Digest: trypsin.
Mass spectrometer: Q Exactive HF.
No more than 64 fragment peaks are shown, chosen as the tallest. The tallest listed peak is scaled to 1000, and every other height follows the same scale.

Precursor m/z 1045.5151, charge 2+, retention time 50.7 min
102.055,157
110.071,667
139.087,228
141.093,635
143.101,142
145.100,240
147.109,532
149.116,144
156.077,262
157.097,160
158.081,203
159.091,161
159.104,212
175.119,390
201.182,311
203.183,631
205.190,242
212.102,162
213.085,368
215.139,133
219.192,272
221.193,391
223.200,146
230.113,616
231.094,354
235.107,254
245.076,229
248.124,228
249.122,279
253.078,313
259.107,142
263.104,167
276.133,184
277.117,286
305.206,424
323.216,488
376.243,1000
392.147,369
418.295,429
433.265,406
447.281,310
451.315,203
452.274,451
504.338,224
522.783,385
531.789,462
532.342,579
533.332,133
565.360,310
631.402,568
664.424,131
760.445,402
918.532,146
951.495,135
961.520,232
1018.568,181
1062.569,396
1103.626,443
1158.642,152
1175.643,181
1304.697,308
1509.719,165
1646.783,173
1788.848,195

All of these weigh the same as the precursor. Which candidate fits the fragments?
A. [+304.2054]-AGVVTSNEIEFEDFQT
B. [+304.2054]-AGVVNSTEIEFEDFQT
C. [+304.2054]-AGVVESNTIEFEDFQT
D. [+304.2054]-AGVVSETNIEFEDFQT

Select C ([+304.2054]-AGVVESNTIEFEDFQT). Per candidate, the matched b and y ions number 8 for A, 8 for B, 10 for C and 8 for D.

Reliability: high
What each peak is:
- 102.06: y1-H2O
- 230.11: y2-H2O
- 231.09: y2-NH3
- 248.12: y2
- 376.24: b1
- 433.27: b2
- 504.34: a3
- 532.34: b3
- 631.40: b4
- 760.45: b5
- 961.52: b7
- 1062.57: b8
- 1158.64: b9-NH3
- 1175.64: b9
- 1304.70: b10